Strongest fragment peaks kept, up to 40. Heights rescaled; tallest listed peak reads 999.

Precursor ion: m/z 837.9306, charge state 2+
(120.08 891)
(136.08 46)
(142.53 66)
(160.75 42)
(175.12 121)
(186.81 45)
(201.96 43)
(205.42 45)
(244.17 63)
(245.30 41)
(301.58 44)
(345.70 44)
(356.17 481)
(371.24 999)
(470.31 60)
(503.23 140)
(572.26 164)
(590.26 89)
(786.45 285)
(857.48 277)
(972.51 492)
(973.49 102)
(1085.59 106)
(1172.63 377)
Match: C[+39.9949]VLFSLDATNTVPVR, probability 70%
Marked peaks: imm(F) at 120.08; y1 at 175.12; b3 at 356.17; y3 at 371.24; y4 at 470.31; b4 at 503.23; b5-H2O at 572.26; b5 at 590.26; y7 at 786.45; y8 at 857.48; y9 at 972.51; y10 at 1085.59; y11 at 1172.63

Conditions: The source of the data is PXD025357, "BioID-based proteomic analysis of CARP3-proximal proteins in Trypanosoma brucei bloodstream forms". The origin of the sample is Trypanosoma brucei. Experimental condition: material: cells; time: bloodstream form. Enzyme: trypsin. What were the spectra measured on? Q Exactive. Peaks come from MaxQuant's processed lists, in which most multiply charged fragments are given as 1+.